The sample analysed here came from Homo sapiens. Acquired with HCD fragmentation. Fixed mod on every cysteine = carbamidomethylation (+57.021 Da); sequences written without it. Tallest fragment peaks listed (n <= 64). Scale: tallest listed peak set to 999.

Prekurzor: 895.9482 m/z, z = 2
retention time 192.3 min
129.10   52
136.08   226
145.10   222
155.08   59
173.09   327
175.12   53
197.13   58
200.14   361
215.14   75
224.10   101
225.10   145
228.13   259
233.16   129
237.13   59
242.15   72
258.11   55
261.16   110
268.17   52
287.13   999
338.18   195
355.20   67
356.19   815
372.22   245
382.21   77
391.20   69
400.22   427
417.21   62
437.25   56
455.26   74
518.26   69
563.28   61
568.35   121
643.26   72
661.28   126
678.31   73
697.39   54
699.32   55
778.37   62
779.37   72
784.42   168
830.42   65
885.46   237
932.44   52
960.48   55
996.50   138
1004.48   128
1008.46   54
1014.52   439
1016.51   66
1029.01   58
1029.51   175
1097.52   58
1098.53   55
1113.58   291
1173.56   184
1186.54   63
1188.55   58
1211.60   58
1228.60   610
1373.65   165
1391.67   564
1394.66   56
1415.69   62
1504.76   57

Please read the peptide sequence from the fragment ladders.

Precursor (2+) at m/z 895.9482: neutral mass 1789.882 Da.

Series: y; read from: C-terminus; start: water plus a proton (19.018):
y? 356.19: +337.17 = a stretch of undetermined residues
y? 455.26: +99.07 = V
y? 568.35: +113.09 = L/I
y? 697.39: +129.04 = E
y? 784.42: +87.03 = S
y? 885.46: +101.04 = T
y? 1014.52: +129.06 = E
y? 1113.58: +99.06 = V
y? 1228.60: +115.02 = D
y? 1391.67: +163.07 = Y
y? 1504.76: +113.09 = L/I
Gap between the last y ion and the whole peptide (MH+): 286.13 = a stretch of undetermined residues

b ladder as read from the N-terminus, with a proton (1.007) as the base:
b2 173.09: +172.08 = a gap that could be A + T
b3 287.13: +114.04 = N
b4 400.22: +113.09 = L/I
b5 563.28: +163.06 = Y
b6 678.31: +115.03 = D

From these steps alone: [172.08]NLYDVETSELV[337.17]. Any L could be I.

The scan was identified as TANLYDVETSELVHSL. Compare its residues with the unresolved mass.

172.08: TA, 172.085 by calculation
337.17: HSL, 337.175 by calculation
Calculated mass 1789.873 Da; observed 1789.882 Da.

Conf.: 99%
Explained peaks: {"y3 +HSL": 356.19, "y4 +V": 455.26, "y5 +L": 568.35, "y6 +E": 697.39, "y7 +S": 784.42, "y8 +T": 885.46, "y9 +E": 1014.52, "y10 +V": 1113.58, "y11 +D": 1228.60, "y12 +Y": 1391.67, "y13 +L": 1504.76, "b2 +TA": 173.09, "b3 +N": 287.13, "b4 +L": 400.22, "b5 +Y": 563.28, "b6 +D": 678.31, "y3-H2O": 338.18, "y4-H2O": 437.25, "y9-H2O": 996.50, "y12-H2O": 1373.65, "b2-H2O": 155.08, "b4-H2O": 382.21, "b6-NH3": 661.28, "b14-NH3^2+": 778.37, "a2": 145.10, "a4": 372.22, "int(NL-CO)": 200.14, "int(HS)": 225.10, "int(NL)": 228.13, "int(VH)": 237.13, "int(NLY)": 391.20, "Imm-Y": 136.08}